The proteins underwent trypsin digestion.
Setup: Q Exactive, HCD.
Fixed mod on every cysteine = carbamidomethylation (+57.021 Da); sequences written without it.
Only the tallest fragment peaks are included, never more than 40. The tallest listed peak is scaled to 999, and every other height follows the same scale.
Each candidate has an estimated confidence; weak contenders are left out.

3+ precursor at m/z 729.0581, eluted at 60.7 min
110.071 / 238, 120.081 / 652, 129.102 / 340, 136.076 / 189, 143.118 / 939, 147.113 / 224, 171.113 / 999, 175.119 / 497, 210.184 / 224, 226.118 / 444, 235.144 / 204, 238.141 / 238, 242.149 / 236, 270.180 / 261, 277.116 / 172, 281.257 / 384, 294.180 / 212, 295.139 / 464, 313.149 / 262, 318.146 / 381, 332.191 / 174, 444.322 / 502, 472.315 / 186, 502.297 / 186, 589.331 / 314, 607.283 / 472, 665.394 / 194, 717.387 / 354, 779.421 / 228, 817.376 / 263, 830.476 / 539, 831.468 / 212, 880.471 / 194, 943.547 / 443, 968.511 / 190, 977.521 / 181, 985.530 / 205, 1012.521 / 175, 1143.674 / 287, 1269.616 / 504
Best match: M(ox)GLVDDAVPQSILLQTAIER
Posterior probability: 0.90
Modified residues: oxidation on M1 | Monoisotopic mass: 2184.1460 Da | Matched intensity: 30% | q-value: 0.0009 | Precursor neutral mass: 2184.152 Da | Stretches of unproven order: M1-L3, V4-V8, P9-Q10, S11-I12, T16-E19
Fragment matches:
y1 175.12
GLV internal 270.18
PQS-H2O internal 295.14
PQS internal 313.15
b3 318.15
y5 589.33
y6 717.39
b8 817.38
y7 830.48
y8 943.55
y10 1143.67